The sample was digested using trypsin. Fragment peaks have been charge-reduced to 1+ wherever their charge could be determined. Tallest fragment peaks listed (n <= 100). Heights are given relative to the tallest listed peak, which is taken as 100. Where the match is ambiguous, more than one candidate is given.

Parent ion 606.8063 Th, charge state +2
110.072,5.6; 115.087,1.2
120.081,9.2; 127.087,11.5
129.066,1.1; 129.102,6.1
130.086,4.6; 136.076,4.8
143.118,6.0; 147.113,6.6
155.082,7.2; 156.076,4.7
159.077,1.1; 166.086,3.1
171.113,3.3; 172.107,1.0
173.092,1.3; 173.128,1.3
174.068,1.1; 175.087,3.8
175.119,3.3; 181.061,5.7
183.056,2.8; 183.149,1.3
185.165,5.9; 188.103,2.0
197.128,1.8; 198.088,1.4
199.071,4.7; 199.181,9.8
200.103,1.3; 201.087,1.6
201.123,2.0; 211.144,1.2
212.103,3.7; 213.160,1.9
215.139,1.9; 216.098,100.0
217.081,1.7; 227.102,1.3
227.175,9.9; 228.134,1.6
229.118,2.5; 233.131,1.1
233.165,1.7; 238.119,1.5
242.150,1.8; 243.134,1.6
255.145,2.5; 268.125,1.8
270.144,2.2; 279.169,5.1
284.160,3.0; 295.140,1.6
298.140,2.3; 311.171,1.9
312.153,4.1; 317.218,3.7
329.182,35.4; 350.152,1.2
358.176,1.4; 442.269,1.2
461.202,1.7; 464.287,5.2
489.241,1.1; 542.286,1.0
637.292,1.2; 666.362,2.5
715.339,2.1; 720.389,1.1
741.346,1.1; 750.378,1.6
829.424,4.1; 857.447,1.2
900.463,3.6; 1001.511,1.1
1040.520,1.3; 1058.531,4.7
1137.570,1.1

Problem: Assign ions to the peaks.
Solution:
147.113  y1
317.218  y3
464.287  y4
666.362  y5
829.424  y6
900.463  y7
1001.511  y8
1058.531  y9
155.082  b2
212.103  b3
129.102  y1-H2O
130.086  y1-NH3
1040.520  y9-H2O
1137.570  y10-H2O
295.140  b4-H2O
127.087  a2
120.081  imm(F)
136.076  imm(Y)

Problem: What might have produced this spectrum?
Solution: GPGTAYW[+15.9949]FGLK
Match probability: 90%

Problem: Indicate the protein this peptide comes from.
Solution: Protein dj-1beta-like (LOC118280343, A0A9R0F3N4, Spodoptera frugiperda), residues 193 to 203.

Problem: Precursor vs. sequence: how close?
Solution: +0.4 ppm, based on a calculated m/z of 606.8060.

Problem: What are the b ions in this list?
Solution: b2 and b3.

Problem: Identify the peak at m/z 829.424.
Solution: It is y6 at m/z 829.424: the last 6 residues (YWFGLK), charge 1+.